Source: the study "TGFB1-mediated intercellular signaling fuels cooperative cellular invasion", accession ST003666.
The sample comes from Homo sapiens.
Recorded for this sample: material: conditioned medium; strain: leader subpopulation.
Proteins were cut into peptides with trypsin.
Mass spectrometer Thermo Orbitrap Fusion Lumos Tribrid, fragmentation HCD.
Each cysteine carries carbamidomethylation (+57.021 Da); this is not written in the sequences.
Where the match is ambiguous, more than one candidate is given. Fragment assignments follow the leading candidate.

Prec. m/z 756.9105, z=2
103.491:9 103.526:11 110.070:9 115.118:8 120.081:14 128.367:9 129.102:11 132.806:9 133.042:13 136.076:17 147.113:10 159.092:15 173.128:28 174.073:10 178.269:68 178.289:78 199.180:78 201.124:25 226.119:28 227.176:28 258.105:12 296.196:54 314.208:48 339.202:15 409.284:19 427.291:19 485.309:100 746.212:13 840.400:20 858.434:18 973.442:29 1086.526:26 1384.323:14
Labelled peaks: {"y1 +K": 147.113, "y4 +PQL": 485.309, "y8": 973.442, "y9 +L": 1086.526, "b2 +II": 227.176, "b3 +S": 314.208, "b4 +L": 427.291, "y1-H2O": 129.102, "y7-H2O": 840.400, "b3-H2O": 296.196, "b4-H2O": 409.284, "a2": 199.180, "internal IS-CO": 173.128, "internal IS": 201.124, "internal PQ": 226.119, "internal PQL": 339.202}
Sequences that fit: {"IISLLDEDEPQLK": "99%"}
Elemental formula: C67H113N15O24 | Calculated monoisotopic mass: 1511.8083 Da | Mass error: -1.2 ppm | Intensity explained: 62% | Backbone bonds with an ion: 6 of 12 | Source protein: 26S proteasome non-ATPase regulatory subunit 1 (PSMD1, Q99460) | Organism: Homo sapiens | Neutral mass: 1511.806 Da | Specificity: one end was not made by the enzyme | Residues whose order the peaks leave open: D6-E9, P10-L12